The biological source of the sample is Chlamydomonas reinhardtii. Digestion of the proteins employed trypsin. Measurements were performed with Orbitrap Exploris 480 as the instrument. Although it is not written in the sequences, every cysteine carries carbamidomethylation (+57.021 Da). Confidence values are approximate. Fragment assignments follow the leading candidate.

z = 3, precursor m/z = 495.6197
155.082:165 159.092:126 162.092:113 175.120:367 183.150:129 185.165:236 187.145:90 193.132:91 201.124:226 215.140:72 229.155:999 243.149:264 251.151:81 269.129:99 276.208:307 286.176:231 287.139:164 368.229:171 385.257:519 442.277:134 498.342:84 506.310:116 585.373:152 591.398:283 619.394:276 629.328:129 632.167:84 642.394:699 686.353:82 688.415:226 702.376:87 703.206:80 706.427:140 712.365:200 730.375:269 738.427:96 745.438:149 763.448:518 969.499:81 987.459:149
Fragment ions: 642.394 = y6+; 385.257 = y3+; 175.120 = y1+; 730.375 = b6+; 712.365 = b6-H2O+; 368.229 = y3-NH3+; 585.373 = y5+; 629.328 = b5+; 193.132 = y3++; 187.145 = a2+; 702.376 = a6+; 498.342 = y4+; 969.499 = b9-H2O+; 215.140 = b2+
Peptide matches:
1. LTREETLGSLPIR, 99%
Monoisotopic mass: 1483.8358 Da; Error: +1.0 ppm; Explained intensity: 35%; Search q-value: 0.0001; Neutral mass: 1483.837 Da